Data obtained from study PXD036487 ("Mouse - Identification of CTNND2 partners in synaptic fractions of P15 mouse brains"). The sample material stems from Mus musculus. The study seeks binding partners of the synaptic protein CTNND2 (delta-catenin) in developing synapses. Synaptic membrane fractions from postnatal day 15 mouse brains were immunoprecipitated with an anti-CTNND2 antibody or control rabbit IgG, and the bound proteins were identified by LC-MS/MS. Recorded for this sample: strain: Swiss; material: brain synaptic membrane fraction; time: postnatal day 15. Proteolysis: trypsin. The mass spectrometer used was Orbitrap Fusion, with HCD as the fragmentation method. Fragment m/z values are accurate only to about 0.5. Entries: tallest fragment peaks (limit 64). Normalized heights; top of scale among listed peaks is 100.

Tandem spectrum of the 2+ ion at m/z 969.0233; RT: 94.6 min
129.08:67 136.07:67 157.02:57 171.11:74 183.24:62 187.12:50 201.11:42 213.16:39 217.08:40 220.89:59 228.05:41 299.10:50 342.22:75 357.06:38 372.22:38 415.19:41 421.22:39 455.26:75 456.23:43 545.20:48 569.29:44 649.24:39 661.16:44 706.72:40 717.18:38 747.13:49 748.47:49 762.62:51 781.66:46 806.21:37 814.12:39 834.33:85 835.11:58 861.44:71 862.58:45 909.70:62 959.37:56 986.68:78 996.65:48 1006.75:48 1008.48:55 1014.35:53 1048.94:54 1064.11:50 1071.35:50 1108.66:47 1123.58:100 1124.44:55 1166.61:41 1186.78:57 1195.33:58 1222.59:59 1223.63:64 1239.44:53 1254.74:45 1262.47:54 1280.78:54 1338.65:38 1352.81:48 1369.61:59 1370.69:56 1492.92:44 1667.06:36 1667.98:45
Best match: VLELIVNGISINCAYTSK
Match confidence: 90%
Mods: none
Error: -1.0 ppm
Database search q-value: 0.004
Protein: Plasma membrane calcium-transporting ATPase 4 (Atp2b4, Q6Q477)
Peak labels: 569.29 (y5+), 986.68 (y9+), 1369.61 (y13+), 213.16 (b2+ +VL), 342.22 (b3+ +E), 455.26 (b4+ +L), 781.66 (b7+ +IVN), 129.08 (y1-H2O+), 136.07 (imm(Y)), 1370.69 (y13+ isotope)